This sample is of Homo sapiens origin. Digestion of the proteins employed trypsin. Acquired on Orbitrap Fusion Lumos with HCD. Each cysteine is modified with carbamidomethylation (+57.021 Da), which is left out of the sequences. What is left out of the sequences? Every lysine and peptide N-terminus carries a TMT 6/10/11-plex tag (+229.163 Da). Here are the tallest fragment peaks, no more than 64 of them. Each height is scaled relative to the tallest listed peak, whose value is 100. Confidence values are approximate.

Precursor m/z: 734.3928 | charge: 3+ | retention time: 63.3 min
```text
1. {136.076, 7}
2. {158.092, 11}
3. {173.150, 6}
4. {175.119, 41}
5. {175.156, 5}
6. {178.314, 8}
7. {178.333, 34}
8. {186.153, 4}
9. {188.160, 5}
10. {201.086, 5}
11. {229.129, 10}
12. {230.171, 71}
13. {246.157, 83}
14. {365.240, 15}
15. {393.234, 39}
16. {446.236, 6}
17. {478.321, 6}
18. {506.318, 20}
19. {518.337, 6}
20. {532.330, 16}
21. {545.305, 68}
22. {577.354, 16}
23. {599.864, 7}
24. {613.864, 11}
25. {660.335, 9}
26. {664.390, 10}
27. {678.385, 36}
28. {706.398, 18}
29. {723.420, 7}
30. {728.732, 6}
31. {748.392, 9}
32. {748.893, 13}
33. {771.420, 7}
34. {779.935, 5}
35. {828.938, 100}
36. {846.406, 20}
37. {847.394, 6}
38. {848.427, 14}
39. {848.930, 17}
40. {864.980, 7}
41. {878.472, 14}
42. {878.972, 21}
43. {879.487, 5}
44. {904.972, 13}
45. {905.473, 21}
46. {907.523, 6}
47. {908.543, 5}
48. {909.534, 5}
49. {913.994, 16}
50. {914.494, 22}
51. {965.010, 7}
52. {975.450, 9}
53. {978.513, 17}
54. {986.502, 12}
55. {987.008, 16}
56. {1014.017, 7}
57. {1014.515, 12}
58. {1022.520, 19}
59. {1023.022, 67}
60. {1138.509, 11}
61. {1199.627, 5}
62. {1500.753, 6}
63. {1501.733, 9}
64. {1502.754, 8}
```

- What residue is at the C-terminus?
  Arginine (R)

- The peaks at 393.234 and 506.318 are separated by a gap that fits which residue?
  The residue matching the gap of 113.084 is leucine or isoleucine (L/I), residue mass 113.084.

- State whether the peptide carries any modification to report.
  No, nothing to report.

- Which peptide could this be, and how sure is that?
  YLAEKYEWDVAEAR
Probability: 0.99
Other possibilities: -

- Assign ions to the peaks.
  immonium Y = 136.08, y1-17 = 158.09, y1 = 175.12, int(AE) = 201.09, y2-17 = 229.13, whole tag = 230.17, y2 = 246.16, a1 = 365.24, b1 = 393.23, y4 = 446.24, a2 = 478.32, b2 = 506.32, b5^2 = 532.33, y5 = 545.31, b3 = 577.35, b6^2 = 613.86, y6 = 660.34, b7^2 = 678.39, b4 = 706.40, y10^2 = 748.39, y10^2 iso1 = 748.89, b8^2 = 771.42, b9^2 = 828.94, y7 = 846.41, y12^2 = 848.43, y12^2 iso1 = 848.93, b10^2 = 878.47, b10^2 iso1 = 878.97, y13^2 = 904.97, b11-17^2 = 905.47, b11^2 = 913.99, b11^2 iso1 = 914.49, y8 = 975.45, b12^2 = 978.51, y9 = 1138.51

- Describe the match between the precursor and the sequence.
  Compared with the calculated m/z (734.3929), the error amounts to -0.2 ppm.